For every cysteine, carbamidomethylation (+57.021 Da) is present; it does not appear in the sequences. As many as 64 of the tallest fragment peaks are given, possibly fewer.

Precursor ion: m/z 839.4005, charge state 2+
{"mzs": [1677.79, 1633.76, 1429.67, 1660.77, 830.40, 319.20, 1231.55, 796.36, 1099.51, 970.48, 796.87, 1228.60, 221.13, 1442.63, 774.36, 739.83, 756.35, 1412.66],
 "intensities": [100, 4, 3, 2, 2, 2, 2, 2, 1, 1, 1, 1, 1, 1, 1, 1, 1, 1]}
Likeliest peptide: none found

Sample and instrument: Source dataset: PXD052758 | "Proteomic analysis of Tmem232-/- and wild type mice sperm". The biological source of the sample is Mus musculus. Digestion enzyme: trypsin. Mass spectrometer: timsTOF Pro. Charge deconvolution was applied to those fragments whose charge was readable.